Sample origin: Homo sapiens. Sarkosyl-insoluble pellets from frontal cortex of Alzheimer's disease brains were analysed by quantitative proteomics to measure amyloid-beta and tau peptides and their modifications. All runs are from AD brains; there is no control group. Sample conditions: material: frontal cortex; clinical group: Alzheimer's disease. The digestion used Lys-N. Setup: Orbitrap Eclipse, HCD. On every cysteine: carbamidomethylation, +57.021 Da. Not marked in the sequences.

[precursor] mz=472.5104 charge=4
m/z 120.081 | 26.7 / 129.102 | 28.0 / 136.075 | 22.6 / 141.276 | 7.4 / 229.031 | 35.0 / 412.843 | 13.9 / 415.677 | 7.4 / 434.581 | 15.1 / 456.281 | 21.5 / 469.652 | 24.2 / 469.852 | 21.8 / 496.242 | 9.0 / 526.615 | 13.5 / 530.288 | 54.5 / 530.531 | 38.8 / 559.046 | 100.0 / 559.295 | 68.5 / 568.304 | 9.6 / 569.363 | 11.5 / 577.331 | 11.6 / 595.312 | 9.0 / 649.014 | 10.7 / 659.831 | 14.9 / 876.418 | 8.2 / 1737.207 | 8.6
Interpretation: KLDVLESLIKDHKDFS (0.90)
Error: -1.3 ppm
Share of listed intensity explained: 17%
Cleavages seen: 5 of 15
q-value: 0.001
Protein: Dystonin (DST, Q03001)
Residues: 4878-4893
Protein's organism: Homo sapiens
Residues whose order the peaks leave open: K1-V4, S7-I9, K10-H12, K13-S16
Fragment assignments:
m/z 120.081 | 26.7 <immonium F> / 129.102 | 28.0 <n/a> / 136.075 | 22.6 <n/a> / 141.276 | 7.4 <n/a> / 229.031 | 35.0 <n/a> / 412.843 | 13.9 <n/a> / 415.677 | 7.4 <n/a> / 434.581 | 15.1 <n/a> / 456.281 | 21.5 <b4> / 469.652 | 24.2 <n/a> / 469.852 | 21.8 <n/a> / 496.242 | 9.0 <y4> / 526.615 | 13.5 <n/a> / 530.288 | 54.5 <n/a> / 530.531 | 38.8 <n/a> / 559.046 | 100.0 <n/a> / 559.295 | 68.5 <n/a> / 568.304 | 9.6 <n/a> / 569.363 | 11.5 <b5> / 577.331 | 11.6 <n/a> / 595.312 | 9.0 <y10²⁺> / 649.014 | 10.7 <n/a> / 659.831 | 14.9 <y11²⁺> / 876.418 | 8.2 <y7> / 1737.207 | 8.6 <n/a>